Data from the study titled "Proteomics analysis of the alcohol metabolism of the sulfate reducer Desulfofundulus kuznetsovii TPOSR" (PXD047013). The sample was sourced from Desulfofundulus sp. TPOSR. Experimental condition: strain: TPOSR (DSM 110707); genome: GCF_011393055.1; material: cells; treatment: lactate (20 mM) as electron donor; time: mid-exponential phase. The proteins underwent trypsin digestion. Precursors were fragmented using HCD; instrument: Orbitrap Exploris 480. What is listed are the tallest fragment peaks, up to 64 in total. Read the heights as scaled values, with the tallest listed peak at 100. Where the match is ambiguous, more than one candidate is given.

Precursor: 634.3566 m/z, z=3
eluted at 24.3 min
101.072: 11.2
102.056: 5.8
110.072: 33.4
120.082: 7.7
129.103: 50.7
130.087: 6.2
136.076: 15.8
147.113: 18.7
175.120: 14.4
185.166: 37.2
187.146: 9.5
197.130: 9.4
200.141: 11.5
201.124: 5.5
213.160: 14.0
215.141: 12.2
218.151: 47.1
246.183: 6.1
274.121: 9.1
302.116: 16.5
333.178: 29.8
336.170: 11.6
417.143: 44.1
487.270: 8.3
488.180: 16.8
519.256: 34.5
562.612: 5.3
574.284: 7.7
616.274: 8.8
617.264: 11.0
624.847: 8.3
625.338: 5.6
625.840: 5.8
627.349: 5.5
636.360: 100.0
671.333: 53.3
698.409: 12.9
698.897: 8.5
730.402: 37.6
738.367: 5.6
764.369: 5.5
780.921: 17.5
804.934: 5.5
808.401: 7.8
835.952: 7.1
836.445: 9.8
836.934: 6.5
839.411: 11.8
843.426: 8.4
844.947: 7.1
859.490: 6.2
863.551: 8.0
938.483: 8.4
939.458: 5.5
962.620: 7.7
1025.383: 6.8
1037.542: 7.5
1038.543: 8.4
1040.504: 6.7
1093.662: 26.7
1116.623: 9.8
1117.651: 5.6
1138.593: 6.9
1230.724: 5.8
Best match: VIQTPM[Oxidation]VSAVAKDGIEVK, tentative, 40%
What each peak is:
mz,ion
101.072,imm. Q
102.056,imm. E
129.103,y1-H2O
130.087,y1-NH3
147.113,y1
185.166,a2
213.160,b2
246.183,y2
730.402,y14(2+)
780.921,y15(2+)
835.952,y16-H2O(2+)
836.445,y16-NH3(2+)
844.947,y16(2+)
859.490,y8
1116.623,y11